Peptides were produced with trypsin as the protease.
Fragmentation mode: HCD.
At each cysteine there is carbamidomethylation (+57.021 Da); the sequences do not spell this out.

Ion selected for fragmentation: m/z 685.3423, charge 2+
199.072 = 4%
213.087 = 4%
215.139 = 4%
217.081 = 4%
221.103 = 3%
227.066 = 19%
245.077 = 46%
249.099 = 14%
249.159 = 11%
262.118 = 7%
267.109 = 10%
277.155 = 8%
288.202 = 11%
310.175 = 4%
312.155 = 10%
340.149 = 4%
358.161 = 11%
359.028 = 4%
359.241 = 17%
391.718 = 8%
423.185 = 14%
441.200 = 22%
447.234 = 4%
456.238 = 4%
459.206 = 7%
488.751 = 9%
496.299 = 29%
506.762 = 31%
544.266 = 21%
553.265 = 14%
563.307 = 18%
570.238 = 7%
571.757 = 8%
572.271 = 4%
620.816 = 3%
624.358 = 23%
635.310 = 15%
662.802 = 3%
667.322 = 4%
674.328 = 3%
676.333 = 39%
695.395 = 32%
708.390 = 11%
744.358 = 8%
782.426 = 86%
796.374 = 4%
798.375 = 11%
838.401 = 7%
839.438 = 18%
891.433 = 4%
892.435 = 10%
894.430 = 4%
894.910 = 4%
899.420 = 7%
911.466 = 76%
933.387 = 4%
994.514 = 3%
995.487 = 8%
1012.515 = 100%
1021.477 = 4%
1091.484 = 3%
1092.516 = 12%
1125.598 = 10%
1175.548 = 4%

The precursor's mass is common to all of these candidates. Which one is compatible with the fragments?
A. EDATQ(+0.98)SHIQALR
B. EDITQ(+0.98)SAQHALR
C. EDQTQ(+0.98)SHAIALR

Candidate B, EDITQ(+0.98)SAQHALR. The number of matched b and y ions is 6 for A, 17 for B and 6 for C.

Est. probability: 99%
Matched peaks: int IT at 215.139 | a2 at 217.081 | b2-H2O at 227.066 | b2 at 245.077 | y2 at 288.202 | b3-H2O at 340.149 | b3 at 358.161 | y3 at 359.241 | y7++ at 391.718 | b4-H2O at 441.200 | y8-H2O++ at 447.234 | y8++ at 456.238 | b4 at 459.206 | y4 at 496.299 | y9++ at 506.762 | y10++ at 563.307 | b5-H2O at 570.238 | y11++ at 620.816 | y5 at 624.358 | prec-H2O++ at 676.333 | y6 at 695.395 | y7 at 782.426 | y8 at 911.466 | y9-H2O at 994.514 | y9-NH3 at 995.487 | y9 at 1012.515 | y10 at 1125.598